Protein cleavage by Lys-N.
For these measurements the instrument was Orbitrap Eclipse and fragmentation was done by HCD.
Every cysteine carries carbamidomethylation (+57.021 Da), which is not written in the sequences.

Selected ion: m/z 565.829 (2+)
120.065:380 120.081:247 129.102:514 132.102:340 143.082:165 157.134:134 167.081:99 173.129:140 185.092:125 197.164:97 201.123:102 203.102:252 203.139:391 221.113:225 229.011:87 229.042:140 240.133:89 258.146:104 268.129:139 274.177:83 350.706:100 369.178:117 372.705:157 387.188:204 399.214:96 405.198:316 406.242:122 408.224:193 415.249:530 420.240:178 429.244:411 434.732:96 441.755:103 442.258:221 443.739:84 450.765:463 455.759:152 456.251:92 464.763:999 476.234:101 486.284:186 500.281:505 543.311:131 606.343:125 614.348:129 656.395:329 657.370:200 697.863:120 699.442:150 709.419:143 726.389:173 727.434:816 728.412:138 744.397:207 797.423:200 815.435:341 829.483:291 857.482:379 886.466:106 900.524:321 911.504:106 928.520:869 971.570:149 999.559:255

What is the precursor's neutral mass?
Using (m/z − 1.00728) × 2, the mass is 1129.643 Da.

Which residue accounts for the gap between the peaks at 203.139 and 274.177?
Subtraction gives 71.038, which matches the residue mass of alanine (A) (71.037).

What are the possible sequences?
KERSGVSLAAL [confident]

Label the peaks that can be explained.
132.10 y1; 203.14 y2; 240.13 b2-H2O; 258.15 b2; 274.18 y3; 372.71 b7++; 420.24 b8-H2O++; 429.24 b8++; 455.76 b9-H2O++; 456.25 b9-NH3++; 464.76 b9++; 500.28 b10++; 657.37 b6; 726.39 b7-H2O; 744.40 b7; 829.48 a8; 857.48 b8; 900.52 a9; 911.50 b9-NH3; 928.52 b9; 999.56 b10

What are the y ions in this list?
y1, y2 and y3.